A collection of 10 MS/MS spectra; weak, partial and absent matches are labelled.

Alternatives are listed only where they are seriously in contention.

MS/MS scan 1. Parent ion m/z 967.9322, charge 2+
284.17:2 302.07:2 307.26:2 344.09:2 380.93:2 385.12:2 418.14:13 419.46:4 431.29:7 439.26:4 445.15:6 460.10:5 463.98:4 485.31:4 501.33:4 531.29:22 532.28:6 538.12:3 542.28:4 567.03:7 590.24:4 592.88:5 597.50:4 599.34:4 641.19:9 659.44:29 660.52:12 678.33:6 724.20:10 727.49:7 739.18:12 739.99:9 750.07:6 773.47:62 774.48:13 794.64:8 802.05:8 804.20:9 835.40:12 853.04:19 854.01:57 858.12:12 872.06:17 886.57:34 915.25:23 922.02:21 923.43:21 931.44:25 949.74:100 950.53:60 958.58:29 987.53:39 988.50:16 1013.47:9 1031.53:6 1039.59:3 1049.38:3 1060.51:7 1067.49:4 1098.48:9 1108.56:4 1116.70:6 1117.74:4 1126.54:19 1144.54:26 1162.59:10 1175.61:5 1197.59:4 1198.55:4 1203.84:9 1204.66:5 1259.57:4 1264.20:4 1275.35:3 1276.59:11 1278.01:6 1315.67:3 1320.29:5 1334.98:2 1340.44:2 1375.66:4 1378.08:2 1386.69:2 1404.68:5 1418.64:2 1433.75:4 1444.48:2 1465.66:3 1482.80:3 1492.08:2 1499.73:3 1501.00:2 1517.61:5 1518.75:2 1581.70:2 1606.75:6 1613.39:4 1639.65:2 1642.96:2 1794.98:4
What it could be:
- ETVDDD[Carbamidomethyl]SETLNQLQDR | weak, 45%
- ETVD[Carbamidomethyl]DDSETLNQLQDR | very weak, 10%
- ETVDD[Carbamidomethyl]DSETLNQLQDR | very weak, 5%
- E[Carbamidomethyl]TVDDDSETLNQLQDR | very weak, 5%
The doubt is over which residue is modified.
Peak annotations (top candidate):
| m/z | ion |
|---|---|
| 418.14 | y3 |
| 445.15 | b4 |
| 531.29 | y4 |
| 542.28 | b5-H2O |
| 659.44 | y5 |
| 660.52 | y5 13C |
| 773.47 | y6 |
| 774.48 | y6 13C |
| 794.64 | y13-H2O++ |
| 853.04 | y14++ |
| 886.57 | y7 |
| 987.53 | y8 |
| 988.50 | y8 13C |
| 1031.53 | b9-H2O |
| 1049.38 | b9 |
| 1116.70 | y9 |
| 1117.74 | y9 13C |
| 1144.54 | b10-H2O |
| 1162.59 | b10 |
| 1203.84 | y10 |
| 1204.66 | y10 13C |
| 1259.57 | b11-NH3 |
| 1276.59 | b11 |
| 1375.66 | y11 |
| 1386.69 | b12-H2O |
| 1404.68 | b12 |
| 1499.73 | b13-H2O |
| 1517.61 | b13 |
| 1518.75 | b13 13C |

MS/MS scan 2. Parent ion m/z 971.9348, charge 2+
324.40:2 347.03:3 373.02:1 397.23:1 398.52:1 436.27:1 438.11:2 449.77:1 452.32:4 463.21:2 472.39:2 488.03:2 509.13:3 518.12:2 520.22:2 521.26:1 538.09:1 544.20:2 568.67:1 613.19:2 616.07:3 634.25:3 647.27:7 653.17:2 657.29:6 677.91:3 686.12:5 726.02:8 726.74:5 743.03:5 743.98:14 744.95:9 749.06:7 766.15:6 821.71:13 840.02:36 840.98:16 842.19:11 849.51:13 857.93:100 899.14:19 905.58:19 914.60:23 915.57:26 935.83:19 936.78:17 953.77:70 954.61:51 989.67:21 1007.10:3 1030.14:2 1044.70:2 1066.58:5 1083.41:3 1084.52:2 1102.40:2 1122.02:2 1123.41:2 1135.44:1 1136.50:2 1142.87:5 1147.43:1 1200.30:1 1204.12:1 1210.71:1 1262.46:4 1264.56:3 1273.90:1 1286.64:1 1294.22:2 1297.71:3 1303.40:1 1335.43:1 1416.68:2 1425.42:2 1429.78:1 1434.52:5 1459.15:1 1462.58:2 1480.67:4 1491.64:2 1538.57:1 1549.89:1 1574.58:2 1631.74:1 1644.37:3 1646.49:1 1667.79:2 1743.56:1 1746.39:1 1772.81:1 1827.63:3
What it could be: no confident match

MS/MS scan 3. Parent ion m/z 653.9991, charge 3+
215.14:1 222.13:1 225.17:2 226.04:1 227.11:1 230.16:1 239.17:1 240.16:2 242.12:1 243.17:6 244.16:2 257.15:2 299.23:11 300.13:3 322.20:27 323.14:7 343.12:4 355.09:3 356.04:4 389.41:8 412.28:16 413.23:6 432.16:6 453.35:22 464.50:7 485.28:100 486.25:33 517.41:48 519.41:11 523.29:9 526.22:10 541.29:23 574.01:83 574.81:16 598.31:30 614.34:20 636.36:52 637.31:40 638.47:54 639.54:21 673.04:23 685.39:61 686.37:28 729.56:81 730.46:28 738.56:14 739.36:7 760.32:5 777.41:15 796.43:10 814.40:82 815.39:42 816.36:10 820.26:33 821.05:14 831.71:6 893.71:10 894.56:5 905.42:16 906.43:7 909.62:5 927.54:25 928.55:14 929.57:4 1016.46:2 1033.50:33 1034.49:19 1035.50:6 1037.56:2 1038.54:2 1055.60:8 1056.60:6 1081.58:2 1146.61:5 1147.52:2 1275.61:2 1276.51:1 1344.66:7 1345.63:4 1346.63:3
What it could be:
- [Carbamidomethyl]-LQISDYQQLESIYFR | weak, 50%
- LQISD[Carbamidomethyl]YQQLESIYFR | very weak, 15%
The doubt is over which residue is modified.
Peak annotations (top candidate):
| m/z | ion |
|---|---|
| 243.17 | y3++ |
| 299.23 | b2 |
| 322.20 | y2 |
| 343.12 | y5++ |
| 389.41 | b6++ |
| 412.28 | b3 |
| 453.35 | b7++ |
| 464.50 | y7++ |
| 485.28 | y3 |
| 486.25 | y3 13C |
| 517.41 | b8++ |
| 519.41 | y8-H2O++ |
| 574.01 | b9++ |
| 598.31 | y4 |
| 614.34 | b5 |
| 638.47 | b10++ |
| 673.04 | b11-H2O++ |
| 685.39 | y5 |
| 686.37 | y5 13C |
| 729.56 | b12-H2O++ |
| 738.56 | b12++ |
| 760.32 | b6-NH3 |
| 777.41 | b6 |
| 796.43 | y6-H2O |
| 814.40 | y6 |
| 815.39 | y6 13C |
| 820.26 | b13++ |
| 831.71 | y13++ |
| 893.71 | b14++ |
| 905.42 | b7 |
| 906.43 | b7 13C |
| 927.54 | y7 |
| 928.55 | y7 13C |
| 1033.50 | b8 |
| 1034.49 | b8 13C |
| 1055.60 | y8 |
| 1056.60 | y8 13C |
| 1146.61 | b9 |
| 1147.52 | b9 13C |
| 1275.61 | b10 |
| 1276.51 | b10 13C |
| 1344.66 | b11-H2O |

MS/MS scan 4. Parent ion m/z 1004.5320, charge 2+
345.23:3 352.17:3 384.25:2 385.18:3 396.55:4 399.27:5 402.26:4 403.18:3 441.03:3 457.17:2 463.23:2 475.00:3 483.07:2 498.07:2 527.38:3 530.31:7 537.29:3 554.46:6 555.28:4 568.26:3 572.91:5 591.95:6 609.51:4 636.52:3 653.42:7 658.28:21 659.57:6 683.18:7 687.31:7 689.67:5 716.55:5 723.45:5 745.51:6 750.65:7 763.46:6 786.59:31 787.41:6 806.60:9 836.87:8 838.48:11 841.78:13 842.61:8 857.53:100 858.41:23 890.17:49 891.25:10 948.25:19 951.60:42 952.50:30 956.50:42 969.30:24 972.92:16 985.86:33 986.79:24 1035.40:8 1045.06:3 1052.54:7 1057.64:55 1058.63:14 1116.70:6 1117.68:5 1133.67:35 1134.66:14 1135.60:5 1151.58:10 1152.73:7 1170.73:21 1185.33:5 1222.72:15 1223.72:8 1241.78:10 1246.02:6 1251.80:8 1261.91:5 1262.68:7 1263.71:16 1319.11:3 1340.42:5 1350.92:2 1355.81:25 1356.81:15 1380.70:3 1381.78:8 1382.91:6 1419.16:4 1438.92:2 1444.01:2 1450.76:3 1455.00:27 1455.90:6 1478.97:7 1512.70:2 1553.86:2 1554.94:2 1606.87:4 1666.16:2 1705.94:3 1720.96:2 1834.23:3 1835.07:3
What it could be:
- NN[Deamidated]PQVVNAITVAQQQVQR | weak, 45%
- N[Deamidated]NPQVVNAITVAQQQVQR | weak, 40%
- NNPQ[Deamidated]VVNAITVAQQQVQR | very weak, 10%
The doubt is over which residue is modified.
Peak annotations (top candidate):
| m/z | ion |
|---|---|
| 384.25 | y3-H2O |
| 402.26 | y3 |
| 530.31 | y4 |
| 537.29 | b5-NH3 |
| 554.46 | b5 |
| 653.42 | b6 |
| 658.28 | y5 |
| 786.59 | y6 |
| 787.41 | y6 13C |
| 838.48 | b8 |
| 841.78 | y15++ |
| 857.53 | y7 |
| 858.41 | y7 13C |
| 890.17 | y16++ |
| 951.60 | b9 |
| 952.50 | b9 13C |
| 956.50 | y8 |
| 1052.54 | b10 |
| 1057.64 | y9 |
| 1058.63 | y9 13C |
| 1133.67 | b11-H2O |
| 1151.58 | b11 |
| 1170.73 | y10 |
| 1222.72 | b12 |
| 1241.78 | y11 |
| 1355.81 | y12 |
| 1356.81 | y12 13C |
| 1455.00 | y13 |
| 1455.90 | y13 13C |
| 1478.97 | b14 |
| 1553.86 | y14 |
| 1554.94 | y14 13C |
| 1606.87 | b15 |
| 1705.94 | b16 |

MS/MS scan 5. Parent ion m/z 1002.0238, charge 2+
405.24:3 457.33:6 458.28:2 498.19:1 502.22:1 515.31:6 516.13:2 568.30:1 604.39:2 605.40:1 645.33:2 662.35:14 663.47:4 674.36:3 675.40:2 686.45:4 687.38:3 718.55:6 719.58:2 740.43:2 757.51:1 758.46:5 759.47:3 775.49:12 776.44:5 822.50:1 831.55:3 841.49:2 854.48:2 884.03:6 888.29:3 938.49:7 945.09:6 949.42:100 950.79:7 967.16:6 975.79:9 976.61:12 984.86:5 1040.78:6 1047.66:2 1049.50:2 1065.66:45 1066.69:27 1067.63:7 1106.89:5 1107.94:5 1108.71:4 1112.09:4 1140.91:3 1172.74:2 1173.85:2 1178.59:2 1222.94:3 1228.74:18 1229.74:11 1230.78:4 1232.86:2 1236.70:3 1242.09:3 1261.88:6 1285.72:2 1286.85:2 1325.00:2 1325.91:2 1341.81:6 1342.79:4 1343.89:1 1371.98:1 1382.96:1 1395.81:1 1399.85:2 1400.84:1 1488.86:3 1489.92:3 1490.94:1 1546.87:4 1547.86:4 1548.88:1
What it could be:
- LSQE[Carbamidomethyl]FLYPHLNFPNVK | weak, 60%
- [Carbamidomethyl]-LSQEFLYPHLNFPNVK | very weak, 10%
The doubt is over which residue is modified.
Peak annotations (top candidate):
| m/z | ion |
|---|---|
| 457.33 | y4 |
| 458.28 | y4 13C |
| 515.31 | b4 |
| 516.13 | b4 13C |
| 604.39 | y5 |
| 645.33 | b5-NH3 |
| 662.35 | b5 |
| 663.47 | b5 13C |
| 718.55 | y6 |
| 719.58 | y6 13C |
| 757.51 | b6-H2O |
| 758.46 | b6-NH3 |
| 759.47 | b6-NH3 13C |
| 775.49 | b6 |
| 776.44 | b6 13C |
| 831.55 | y7 |
| 938.49 | b7 |
| 1065.66 | y9 |
| 1066.69 | y9 13C |
| 1228.74 | y10 |
| 1229.74 | y10 13C |
| 1285.72 | b10 |
| 1286.85 | b10 13C |
| 1341.81 | y11 |
| 1342.79 | y11 13C |
| 1399.85 | b11 |
| 1400.84 | b11 13C |
| 1488.86 | y12 |
| 1489.92 | y12 13C |
| 1546.87 | b12 |
| 1547.86 | b12 13C |

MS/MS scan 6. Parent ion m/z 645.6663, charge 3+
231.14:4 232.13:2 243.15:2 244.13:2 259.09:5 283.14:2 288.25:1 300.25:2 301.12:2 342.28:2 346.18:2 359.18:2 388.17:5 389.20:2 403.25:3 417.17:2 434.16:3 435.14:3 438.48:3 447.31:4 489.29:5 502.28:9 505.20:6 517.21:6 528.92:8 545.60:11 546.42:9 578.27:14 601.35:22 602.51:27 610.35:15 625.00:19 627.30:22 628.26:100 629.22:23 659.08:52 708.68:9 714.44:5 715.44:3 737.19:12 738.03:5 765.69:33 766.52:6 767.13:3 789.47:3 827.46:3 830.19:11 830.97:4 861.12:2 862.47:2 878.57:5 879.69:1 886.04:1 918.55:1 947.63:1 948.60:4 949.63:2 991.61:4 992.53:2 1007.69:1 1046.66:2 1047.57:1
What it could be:
- EFEGGVIIITH[Carbamidomethyl]SAEFTK | moderate, 75%
- EFEGGVIIITHSAE[Carbamidomethyl]FTK | very weak, 10%
The doubt is over which residue is modified.
Peak annotations (top candidate):
| m/z | ion |
|---|---|
| 231.14 | y2-NH3 |
| 259.09 | b2-H2O |
| 388.17 | b3-H2O |
| 489.29 | y8++ |
| 502.28 | b5-H2O |
| 545.60 | y9++ |
| 578.27 | y5-NH3 |
| 601.35 | b6-H2O |
| 602.51 | y10++ |
| 627.30 | b11++ |
| 659.08 | y11++ |
| 708.68 | y12++ |
| 714.44 | b7-H2O |
| 715.44 | b7-H2O 13C |
| 737.19 | y13++ |
| 765.69 | y14++ |
| 827.46 | b8-H2O |
| 830.19 | y15++ |

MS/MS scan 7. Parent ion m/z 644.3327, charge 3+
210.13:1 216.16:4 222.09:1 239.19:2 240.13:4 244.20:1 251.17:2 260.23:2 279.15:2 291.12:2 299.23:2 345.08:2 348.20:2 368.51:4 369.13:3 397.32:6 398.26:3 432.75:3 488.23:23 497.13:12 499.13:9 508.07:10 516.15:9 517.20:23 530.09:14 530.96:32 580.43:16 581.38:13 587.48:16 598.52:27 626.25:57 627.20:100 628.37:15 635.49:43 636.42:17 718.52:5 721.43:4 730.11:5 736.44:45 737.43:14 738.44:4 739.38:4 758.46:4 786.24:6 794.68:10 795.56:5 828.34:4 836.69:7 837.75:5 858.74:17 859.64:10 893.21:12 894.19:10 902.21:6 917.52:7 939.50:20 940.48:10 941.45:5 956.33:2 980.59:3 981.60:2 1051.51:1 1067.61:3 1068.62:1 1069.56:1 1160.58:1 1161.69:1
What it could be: no reliable match

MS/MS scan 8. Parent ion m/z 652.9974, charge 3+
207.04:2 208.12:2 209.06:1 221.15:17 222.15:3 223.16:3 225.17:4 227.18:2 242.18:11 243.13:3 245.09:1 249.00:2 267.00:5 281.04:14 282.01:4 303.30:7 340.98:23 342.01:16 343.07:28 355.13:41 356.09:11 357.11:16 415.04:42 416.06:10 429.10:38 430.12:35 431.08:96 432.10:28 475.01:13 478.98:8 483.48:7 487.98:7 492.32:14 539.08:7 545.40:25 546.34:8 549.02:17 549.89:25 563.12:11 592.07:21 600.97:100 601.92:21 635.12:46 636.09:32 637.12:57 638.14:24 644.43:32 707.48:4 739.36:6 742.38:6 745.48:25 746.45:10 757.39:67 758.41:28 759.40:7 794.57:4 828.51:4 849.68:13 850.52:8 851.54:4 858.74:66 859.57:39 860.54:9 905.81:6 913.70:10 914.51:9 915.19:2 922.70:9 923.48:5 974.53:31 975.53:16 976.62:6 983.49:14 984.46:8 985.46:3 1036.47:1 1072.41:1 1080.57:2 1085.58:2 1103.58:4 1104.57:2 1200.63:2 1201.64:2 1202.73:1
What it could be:
- IQKEEEPEN[Deamidated]NTVIEGVK | weak, 60%
- IQKEEEPENN[Deamidated]TVIEGVK | very weak, 35%
The doubt is over which residue is modified.
Peak annotations (top candidate):
| m/z | ion |
|---|---|
| 225.17 | b2-NH3 |
| 242.18 | b2 |
| 303.30 | y3 |
| 487.98 | y9++ |
| 492.32 | b8++ |
| 545.40 | y5 |
| 546.34 | y5 13C |
| 549.89 | b9++ |
| 592.07 | y11-H2O++ |
| 600.97 | y11++ |
| 644.43 | y6 |
| 739.36 | b6-H2O |
| 745.48 | y7 |
| 746.45 | y7 13C |
| 757.39 | b6 |
| 758.41 | b6 13C |
| 794.57 | y14++ |
| 849.68 | y15-H2O++ |
| 858.74 | y15++ |
| 913.70 | y16-H2O++ |
| 922.70 | y16++ |
| 974.53 | y9 |
| 975.53 | y9 13C |
| 983.49 | b8 |
| 984.46 | b8 13C |
| 1103.58 | y10 |
| 1104.57 | y10 13C |
| 1200.63 | y11 |
| 1201.64 | y11 13C |

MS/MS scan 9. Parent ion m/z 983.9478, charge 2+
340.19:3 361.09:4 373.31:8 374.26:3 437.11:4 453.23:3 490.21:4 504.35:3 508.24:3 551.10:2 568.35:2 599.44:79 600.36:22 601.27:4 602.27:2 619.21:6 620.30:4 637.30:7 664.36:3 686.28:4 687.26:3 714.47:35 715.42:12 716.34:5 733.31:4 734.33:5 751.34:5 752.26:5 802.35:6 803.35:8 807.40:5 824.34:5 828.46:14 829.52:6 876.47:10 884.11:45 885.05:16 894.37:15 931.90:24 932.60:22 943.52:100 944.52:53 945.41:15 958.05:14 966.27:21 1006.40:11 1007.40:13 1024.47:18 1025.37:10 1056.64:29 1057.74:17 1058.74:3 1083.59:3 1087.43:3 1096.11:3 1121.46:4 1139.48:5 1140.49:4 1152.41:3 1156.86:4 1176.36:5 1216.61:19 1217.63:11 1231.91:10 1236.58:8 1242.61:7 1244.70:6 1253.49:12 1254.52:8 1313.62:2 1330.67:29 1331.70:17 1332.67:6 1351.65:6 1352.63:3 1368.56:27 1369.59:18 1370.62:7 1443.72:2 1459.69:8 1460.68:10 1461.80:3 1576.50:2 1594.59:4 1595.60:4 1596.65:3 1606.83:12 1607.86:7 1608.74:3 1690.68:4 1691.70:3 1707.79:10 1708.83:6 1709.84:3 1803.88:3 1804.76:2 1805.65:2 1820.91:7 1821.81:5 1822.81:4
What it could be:
- SIC[Carbamidomethyl]FENC[Carbamidomethyl]LN[Deamidated]NDPEILK | strong, 90%
- SIC[Carbamidomethyl]FENC[Carbamidomethyl]LNN[Deamidated]DPEILK | very weak, 5%
The doubt is over which residue is modified.
Peak annotations (top candidate):
| m/z | ion |
|---|---|
| 361.09 | b3 |
| 373.31 | y3 |
| 490.21 | b4-H2O |
| 508.24 | b4 |
| 599.44 | y5 |
| 600.36 | y5 13C |
| 619.21 | b5-H2O |
| 637.30 | b5 |
| 714.47 | y6 |
| 715.42 | y6 13C |
| 733.31 | b6-H2O |
| 734.33 | b6-NH3 |
| 751.34 | b6 |
| 828.46 | y7 |
| 829.52 | y7 13C |
| 884.11 | y14++ |
| 894.37 | b7-NH3 |
| 943.52 | y8 |
| 944.52 | y8 13C |
| 1006.40 | b8-H2O |
| 1007.40 | b8-NH3 |
| 1024.47 | b8 |
| 1025.37 | b8 13C |
| 1056.64 | y9 |
| 1057.74 | y9 13C |
| 1121.46 | b9-H2O |
| 1139.48 | b9 |
| 1140.49 | b9 13C |
| 1216.61 | y10 |
| 1217.63 | y10 13C |
| 1236.58 | b10-NH3 |
| 1253.49 | b10 |
| 1254.52 | b10 13C |
| 1313.62 | y11-NH3 |
| 1330.67 | y11 |
| 1331.70 | y11 13C |
| 1368.56 | b11 |
| 1369.59 | b11 13C |
| 1459.69 | y12 |
| 1594.59 | b13 |
| 1595.60 | b13 13C |
| 1606.83 | y13 |
| 1607.86 | y13 13C |
| 1690.68 | b14-NH3 |
| 1691.70 | b14-NH3 13C |
| 1707.79 | b14 |
| 1708.83 | b14 13C |
| 1803.88 | b15-NH3 |
| 1804.76 | b15-NH3 13C |
| 1820.91 | b15 |
| 1821.81 | b15 13C |

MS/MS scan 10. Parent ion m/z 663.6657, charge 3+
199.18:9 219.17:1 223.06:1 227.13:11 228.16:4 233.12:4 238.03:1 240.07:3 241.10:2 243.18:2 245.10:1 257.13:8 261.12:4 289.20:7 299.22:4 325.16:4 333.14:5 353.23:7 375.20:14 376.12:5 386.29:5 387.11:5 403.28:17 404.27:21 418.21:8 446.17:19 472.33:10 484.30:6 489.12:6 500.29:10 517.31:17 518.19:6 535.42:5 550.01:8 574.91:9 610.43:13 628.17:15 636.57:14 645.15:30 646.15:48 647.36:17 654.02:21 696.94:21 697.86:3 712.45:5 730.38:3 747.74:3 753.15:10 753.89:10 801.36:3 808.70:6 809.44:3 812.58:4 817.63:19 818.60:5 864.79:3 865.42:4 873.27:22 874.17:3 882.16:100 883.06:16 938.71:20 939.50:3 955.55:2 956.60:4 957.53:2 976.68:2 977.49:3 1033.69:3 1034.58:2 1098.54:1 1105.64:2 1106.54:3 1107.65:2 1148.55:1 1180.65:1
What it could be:
- ILEQIDEN[Deamidated]WSKEDLQK | strong, 95%
Peak annotations:
| m/z | ion |
|---|---|
| 199.18 | a2 |
| 227.13 | b2 |
| 257.13 | y2-H2O |
| 484.30 | b4 |
| 517.31 | y8++ |
| 574.91 | y9++ |
| 696.94 | y11++ |
| 712.45 | b6 |
| 753.15 | y12++ |
| 801.36 | b13++ |
| 817.63 | y13++ |
| 882.16 | y14++ |
| 938.71 | y15++ |
| 956.60 | b8 |
| 957.53 | b8 13C |
| 1033.69 | y8 |
| 1034.58 | y8 13C |
| 1148.55 | y9 |

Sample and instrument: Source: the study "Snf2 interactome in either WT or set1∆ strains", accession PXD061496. The specimen is from Saccharomyces cerevisiae. The study asks whether the histone H3K4 methyltransferase complex SET1C/COMPASS interacts with and methylates the SWI/SNF remodeler subunit Snf2 in vivo. GFP-tagged Snf2 was affinity-purified with GFP nanobodies from wild-type and set1 deletion yeast strains (three biological replicates each, plus untagged controls), and co-purifying proteins and modifications were identified by LC-MS/MS. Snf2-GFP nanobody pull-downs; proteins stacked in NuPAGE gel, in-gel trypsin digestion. The protein sample was treated with trypsin for digestion. Data acquired on Orbitrap Fusion. Fragment tolerance: 0.5 m/z.